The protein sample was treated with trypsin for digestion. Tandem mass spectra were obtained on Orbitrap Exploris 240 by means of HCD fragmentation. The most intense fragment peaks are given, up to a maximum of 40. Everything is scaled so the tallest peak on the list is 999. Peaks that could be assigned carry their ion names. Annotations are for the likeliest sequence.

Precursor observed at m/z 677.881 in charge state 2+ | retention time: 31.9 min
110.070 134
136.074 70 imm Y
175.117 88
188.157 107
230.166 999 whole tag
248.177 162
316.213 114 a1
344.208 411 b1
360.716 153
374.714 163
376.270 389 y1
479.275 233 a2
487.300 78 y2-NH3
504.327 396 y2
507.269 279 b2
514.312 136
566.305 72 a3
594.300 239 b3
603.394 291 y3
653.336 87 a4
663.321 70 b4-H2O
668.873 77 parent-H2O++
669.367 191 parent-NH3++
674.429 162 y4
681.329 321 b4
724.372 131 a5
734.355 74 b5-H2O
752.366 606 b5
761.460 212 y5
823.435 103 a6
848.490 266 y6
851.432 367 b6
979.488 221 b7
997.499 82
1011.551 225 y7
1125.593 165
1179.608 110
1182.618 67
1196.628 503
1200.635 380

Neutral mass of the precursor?
1353.747 Da, i.e. (m/z − 1.00728) × 2.

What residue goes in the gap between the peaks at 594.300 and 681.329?
Here the gap is 87.029, a match for serine (S) with its residue mass of 87.032.

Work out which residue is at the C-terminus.
That is lysine (K).

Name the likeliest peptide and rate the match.
* (tmt)-NYSSAVQK(tmt) [99%]

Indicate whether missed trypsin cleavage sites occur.
Zero.

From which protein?
Oligophrenin-1 (Ophn1, Q99J31), residues 52 to 59.

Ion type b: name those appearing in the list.
b1, b2, b3, b4, b5, b6 and b7.